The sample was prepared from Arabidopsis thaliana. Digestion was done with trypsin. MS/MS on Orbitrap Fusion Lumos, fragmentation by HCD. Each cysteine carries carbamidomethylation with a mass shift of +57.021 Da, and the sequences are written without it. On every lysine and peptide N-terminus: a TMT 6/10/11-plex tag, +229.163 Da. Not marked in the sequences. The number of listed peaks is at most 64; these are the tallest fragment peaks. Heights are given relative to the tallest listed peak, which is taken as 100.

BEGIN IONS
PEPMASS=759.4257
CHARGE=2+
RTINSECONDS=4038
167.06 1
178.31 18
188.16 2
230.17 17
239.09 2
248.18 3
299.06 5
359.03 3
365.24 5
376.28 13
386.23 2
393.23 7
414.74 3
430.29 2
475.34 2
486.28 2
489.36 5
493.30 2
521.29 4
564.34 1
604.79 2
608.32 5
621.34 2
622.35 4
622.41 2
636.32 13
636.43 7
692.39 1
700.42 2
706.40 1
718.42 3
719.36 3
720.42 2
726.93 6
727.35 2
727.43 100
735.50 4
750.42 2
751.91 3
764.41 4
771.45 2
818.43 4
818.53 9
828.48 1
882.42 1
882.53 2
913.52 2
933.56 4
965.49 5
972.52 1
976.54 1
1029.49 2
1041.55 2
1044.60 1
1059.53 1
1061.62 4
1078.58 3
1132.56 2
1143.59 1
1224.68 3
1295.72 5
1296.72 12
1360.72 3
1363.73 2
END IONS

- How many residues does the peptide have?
  Number of residues: 8.

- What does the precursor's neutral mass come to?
  In daltons, 1516.837, from (m/z − 1.00728) × 2.

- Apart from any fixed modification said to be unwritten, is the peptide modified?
  Yes, the following: oxidation on M4.

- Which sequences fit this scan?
  1. YQDM[+15.9949]VFLK (99%)

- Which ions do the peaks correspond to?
  727.43: precursor-CH4SO++, 230.17: whole tag, 636.32: b3, 376.28: y1, 818.53: y5-CH4SO, 636.43: y3, 393.23: b1, 489.36: y2, 965.49: b6-CH4SO, 365.24: a1, 608.32: a3, 1061.62: y7-CH4SO, 818.43: b5-CH4SO, 521.29: b2, 735.50: y4, 933.56: y6-CH4SO, 1078.58: b7-CH4SO, 719.36: b4-CH4SO, 750.42: precursor-H2O++, 882.53: y5, 1029.49: b6, 493.30: a2, 882.42: b5

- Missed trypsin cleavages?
  No.

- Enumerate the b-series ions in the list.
  b1, b2, b3, b5 and b6.